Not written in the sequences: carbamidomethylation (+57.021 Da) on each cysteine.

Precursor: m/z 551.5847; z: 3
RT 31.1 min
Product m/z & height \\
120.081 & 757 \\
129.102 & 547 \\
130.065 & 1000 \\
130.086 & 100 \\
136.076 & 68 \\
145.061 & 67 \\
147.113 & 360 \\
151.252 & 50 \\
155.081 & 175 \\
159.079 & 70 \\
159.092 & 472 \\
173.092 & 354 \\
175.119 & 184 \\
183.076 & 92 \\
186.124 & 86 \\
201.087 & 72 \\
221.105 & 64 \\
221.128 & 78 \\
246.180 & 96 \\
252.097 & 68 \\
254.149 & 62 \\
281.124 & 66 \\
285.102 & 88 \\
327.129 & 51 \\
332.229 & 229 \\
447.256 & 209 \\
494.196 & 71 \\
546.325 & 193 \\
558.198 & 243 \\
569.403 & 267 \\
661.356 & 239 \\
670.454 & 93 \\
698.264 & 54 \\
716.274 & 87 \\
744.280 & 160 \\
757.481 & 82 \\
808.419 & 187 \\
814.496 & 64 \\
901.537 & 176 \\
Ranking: {"HM(ox)GTDWTFDVDGKK": "99%"}
Modifications: oxidation on M2
Cleavages seen: 9 of 13
From protein: Chaperone protein DnaK (dnaK_2, A0A4Y4B644)
Location: 72-85
Residues the ladder does not order: H1-M2, G3-D5, G12-K13
Fragment ions:
m/z 120.081: imm. F
m/z 129.102: y1-18
m/z 130.086: y1-17
m/z 147.113: y1
m/z 159.092: imm. W
m/z 186.124: internal GK
m/z 221.105: b2-64
m/z 285.102: b2
m/z 332.229: y3
m/z 447.256: y4
m/z 546.325: y5
m/z 558.198: b5
m/z 661.356: y6
m/z 744.280: b6
m/z 808.419: y7

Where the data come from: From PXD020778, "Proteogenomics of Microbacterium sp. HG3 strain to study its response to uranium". The sample was sourced from Microbacterium sp. Conditions of this sample: strain: HG3. Digestion: trypsin. Recorded on Q Exactive HF.